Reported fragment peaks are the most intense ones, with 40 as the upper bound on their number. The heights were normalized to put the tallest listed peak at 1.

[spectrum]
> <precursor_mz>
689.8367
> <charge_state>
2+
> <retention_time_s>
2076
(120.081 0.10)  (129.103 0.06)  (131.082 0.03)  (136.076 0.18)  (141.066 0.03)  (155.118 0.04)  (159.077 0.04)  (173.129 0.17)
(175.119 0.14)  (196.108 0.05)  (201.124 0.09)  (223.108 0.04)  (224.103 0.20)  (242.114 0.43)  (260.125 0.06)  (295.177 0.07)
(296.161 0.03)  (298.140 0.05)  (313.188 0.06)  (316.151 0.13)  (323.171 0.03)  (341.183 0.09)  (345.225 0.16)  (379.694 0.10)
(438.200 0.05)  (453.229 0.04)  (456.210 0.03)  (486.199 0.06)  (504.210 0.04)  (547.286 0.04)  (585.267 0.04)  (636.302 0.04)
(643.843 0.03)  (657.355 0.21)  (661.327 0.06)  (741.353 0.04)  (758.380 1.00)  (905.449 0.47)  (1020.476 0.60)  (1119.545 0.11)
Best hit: GTTVDFPNSDAVR, confident, 99%
Calculated mass: 1377.6525 Da | Mass error: +4.6 ppm | Explained intensity: 77% | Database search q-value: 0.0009 | Precursor neutral mass: 1377.659 Da
Matched peaks:
  758.380 y7
  1020.476 y9
  905.449 y8
  242.114 b3-H2O
  173.129 int TV-CO
  345.225 y3
  175.119 y1
  316.151 int TVD
  1119.545 y10
  379.694 y7²⁺
  120.081 Imm-F
  341.183 b4-H2O
  201.124 int TV
  661.327 y6
  260.125 b3
  298.140 int TVD-H2O
  741.353 y7-NH3
  159.077 b2
  547.286 y5
  453.229 y8²⁺
  456.210 b5-H2O
  141.066 b2-H2O
  131.082 a2

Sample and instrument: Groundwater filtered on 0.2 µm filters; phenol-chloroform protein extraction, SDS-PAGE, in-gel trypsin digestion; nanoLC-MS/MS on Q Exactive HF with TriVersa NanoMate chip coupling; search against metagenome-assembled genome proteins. The sample: material: groundwater filter biomass (0.2 µm); setting: karstic carbonate rock aquifer groundwater; extract: phenol-chloroform protein extract, in-gel tryptic digest. Protein digestion was performed with trypsin. Measured on Q Exactive HF (HCD).